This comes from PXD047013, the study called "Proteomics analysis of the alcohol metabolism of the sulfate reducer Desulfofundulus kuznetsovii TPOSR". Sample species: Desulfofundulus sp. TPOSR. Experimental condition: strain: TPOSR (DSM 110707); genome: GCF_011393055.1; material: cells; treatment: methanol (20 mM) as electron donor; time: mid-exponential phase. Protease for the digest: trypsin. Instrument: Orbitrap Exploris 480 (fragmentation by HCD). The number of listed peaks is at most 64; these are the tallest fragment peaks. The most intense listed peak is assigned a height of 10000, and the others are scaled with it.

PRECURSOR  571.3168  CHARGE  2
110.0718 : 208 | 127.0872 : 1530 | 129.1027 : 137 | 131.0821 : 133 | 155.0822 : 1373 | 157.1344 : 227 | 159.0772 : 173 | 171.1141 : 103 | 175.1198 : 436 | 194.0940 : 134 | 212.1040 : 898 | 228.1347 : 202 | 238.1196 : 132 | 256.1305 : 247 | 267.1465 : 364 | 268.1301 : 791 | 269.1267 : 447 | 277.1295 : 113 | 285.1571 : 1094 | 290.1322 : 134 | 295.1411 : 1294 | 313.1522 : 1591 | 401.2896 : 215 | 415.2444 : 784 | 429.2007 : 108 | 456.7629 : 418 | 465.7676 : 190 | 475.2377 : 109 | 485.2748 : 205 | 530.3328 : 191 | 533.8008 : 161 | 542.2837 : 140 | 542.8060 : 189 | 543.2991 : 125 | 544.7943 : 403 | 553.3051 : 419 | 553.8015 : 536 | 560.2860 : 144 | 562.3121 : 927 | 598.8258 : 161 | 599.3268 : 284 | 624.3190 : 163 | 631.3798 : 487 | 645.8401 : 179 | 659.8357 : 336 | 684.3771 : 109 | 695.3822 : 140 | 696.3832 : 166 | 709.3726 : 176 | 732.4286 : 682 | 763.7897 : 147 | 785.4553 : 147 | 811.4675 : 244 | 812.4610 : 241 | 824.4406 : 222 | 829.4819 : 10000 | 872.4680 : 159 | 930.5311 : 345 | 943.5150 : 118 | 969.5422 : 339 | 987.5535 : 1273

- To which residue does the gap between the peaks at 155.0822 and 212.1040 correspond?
  The interval measures 57.0218 and matches glycine (G), residue mass 57.0215.

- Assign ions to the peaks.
  127.0872 a2, 131.0821 GT-28 internal, 155.0822 b2, 159.0772 GT internal, 175.1198 y1, 194.0940 b3-18, 212.1040 b3, 238.1196 PGT-18 internal, 256.1305 PGT internal, 285.1571 a4, 295.1411 b4-18, 313.1522 b4, 401.2896 y3, 415.2444 y7(2+), 429.2007 PTTE internal, 456.7629 y8-18(2+), 465.7676 y8(2+), 485.2748 y9-18(2+), 530.3328 y4, 533.8008 y10-18(2+), 542.2837 PTTEI internal, 542.8060 y10(2+), 562.3121 precursor-18(2+), 631.3798 y5, 732.4286 y6, 811.4675 y7-18, 812.4610 y7-17, 829.4819 y7, 930.5311 y8, 969.5422 y9-18, 987.5535 y9

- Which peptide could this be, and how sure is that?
    GPGTPTTEIIR - 0.99

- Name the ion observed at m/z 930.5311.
  The identity of the m/z 930.5311 peak is y8: the last 8 residues (TPTTEIIR), charge 1+.